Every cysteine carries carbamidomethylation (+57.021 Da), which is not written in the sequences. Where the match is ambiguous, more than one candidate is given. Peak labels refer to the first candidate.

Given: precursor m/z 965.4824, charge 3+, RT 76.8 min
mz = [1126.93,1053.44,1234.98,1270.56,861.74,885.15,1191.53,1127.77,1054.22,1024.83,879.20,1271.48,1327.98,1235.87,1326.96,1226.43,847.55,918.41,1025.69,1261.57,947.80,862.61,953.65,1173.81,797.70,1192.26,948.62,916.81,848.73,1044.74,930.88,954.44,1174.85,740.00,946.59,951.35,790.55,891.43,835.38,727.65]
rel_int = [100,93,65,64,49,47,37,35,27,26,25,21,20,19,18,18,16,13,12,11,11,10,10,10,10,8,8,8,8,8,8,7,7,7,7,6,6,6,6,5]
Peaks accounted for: y15 2+ = 740.00 | y16 2+ = 797.70 | y18 2+ = 861.74 | y19 2+ = 918.41 | y23 2+ = 1126.93 | y24 2+ = 1191.53 | y25 2+ = 1234.98 | y26 2+ = 1270.56 | y27 2+ = 1326.96 | y27 3+ = 885.15 | b9 = 946.59 | b11 = 1173.81 | y9 or b8 = 847.55 | y21 2+ or b20 2+ = 1024.83 | y22 2+ or b21 2+ = 1053.44
Best match: LEIASEFGVNLGADTTSRAN(deam)GSVGGEITK
Match probability: 90%
Also possible: none
Chemical formula: C122H200N34O47
Calculated monoisotopic mass: 2893.4305 Da
Mass error: -1.8 ppm
Explained intensity: 65%
Stretches of unproven order: L1-E2, F7-V9, G12-A13, T15-K29

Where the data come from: Organism of origin: Bacillus subtilis subsp. subtilis str. 168. The sample: strain: 168 trp+; material: cells (intracellular proteins); extract: Lys-C digest; method: LTQ Orbitrap Elite, CID. Fragmented using CID. Low-resolution MS/MS; allow 0.5 m/z on fragment masses.